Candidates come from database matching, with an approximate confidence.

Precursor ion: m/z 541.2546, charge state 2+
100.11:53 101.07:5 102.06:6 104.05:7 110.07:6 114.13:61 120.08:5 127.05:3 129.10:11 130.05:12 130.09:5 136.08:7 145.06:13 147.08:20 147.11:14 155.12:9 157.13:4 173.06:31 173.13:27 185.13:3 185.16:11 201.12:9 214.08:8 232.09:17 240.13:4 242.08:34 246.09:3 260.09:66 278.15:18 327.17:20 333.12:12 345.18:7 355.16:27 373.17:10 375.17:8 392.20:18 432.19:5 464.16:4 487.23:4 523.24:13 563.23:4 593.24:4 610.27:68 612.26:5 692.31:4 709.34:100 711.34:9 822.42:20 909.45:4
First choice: N(deam)GSIVSMNMK - confident
Chemical formula: C43H76N12O16S2; Error: +0.3 ppm; Bonds covered: 8 of 9; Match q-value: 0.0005; Protein's organism: Mus musculus
Peak annotations:
  104.05 M immonium
  129.10 y1-18
  130.09 y1-17
  145.06 a2
  147.11 y1
  173.06 b2
  173.13 int. SI-28
  201.12 int. SI
  232.09 a3
  242.08 b3-18
  246.09 int. MN
  260.09 b3
  278.15 y2
  333.12 int. SMN
  345.18 a4
  355.16 b4-18
  373.17 b4
  375.17 y3-17
  392.20 y3
  432.19 int. VSMN
  464.16 int. SMNM
  523.24 y4
  593.24 y5-17
  610.27 y5
  692.31 y6-17
  709.34 y6
  822.42 y7
  909.45 y8

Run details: The sample was prepared from Mus musculus. Experimental condition: material: brain. Digest: trypsin. Acquisition instrument: Q Exactive.